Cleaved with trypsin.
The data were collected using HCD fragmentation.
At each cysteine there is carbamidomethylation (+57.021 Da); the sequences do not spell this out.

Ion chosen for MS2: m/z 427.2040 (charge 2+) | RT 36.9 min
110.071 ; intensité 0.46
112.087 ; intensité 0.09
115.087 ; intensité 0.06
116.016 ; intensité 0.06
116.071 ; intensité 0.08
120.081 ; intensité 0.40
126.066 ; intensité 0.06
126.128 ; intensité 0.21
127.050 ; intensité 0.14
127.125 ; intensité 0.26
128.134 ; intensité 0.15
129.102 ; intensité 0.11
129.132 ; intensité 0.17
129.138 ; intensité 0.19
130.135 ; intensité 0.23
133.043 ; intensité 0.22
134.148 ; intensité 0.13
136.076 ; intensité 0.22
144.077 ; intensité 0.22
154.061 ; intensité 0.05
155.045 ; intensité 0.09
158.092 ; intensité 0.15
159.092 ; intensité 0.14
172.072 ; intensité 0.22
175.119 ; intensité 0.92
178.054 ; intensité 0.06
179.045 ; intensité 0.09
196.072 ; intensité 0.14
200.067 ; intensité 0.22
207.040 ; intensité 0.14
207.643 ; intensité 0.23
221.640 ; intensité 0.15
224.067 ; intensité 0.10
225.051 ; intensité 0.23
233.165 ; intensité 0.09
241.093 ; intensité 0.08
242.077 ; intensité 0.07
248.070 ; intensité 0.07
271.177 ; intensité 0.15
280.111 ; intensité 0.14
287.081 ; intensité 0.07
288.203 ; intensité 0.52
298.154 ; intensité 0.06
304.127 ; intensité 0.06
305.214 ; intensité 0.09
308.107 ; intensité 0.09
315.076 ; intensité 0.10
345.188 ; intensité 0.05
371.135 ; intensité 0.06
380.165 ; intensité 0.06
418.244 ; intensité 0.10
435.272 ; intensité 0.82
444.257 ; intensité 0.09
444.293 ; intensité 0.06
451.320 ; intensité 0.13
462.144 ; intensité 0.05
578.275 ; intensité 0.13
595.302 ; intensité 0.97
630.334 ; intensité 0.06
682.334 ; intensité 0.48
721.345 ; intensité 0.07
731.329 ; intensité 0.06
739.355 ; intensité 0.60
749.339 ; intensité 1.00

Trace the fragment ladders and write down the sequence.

Precursor m/z 427.2040 at 2+ works out to 852.393 Da neutral mass.

From a start of water plus a proton (19.018), the y ions read from the C-terminal end:
y1 175.119: +156.101 = R
y2 288.203: +113.084 = L/I
y3 435.272: +147.069 = F
y4 595.302: +160.030 = C(+57.02)
y5 682.334: +87.032 = S
y6 739.355: +57.021 = G
Intact peptide (MH+) less the final y ion: 114.05 = N

Assigned peptide NGSCFLR, theoretical mass 852.391 Da. The steps do not tell L from I, so the letters chosen there are not shown by the ladders.

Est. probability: 0.99
Fragment matches:
595.30	y_4
175.12	y_1
435.27	y_3
739.36	y_6
288.20	y_2
682.33	y_5
120.08	immonium F
144.08	a_2
172.07	b_2
133.04	immonium C(cam)
158.09	y_1-NH3
271.18	y_2-NH3
280.11	internal-CF-CO
578.28	y_4-NH3
418.24	y_3-NH3
308.11	internal-CF
155.05	b_2-NH3
112.09	immonium R-NH3
241.09	b_3-H2O
248.07	internal-SC
721.35	y_6-H2O
242.08	b_3-NH3
298.15	y_4++
154.06	b_2-H2O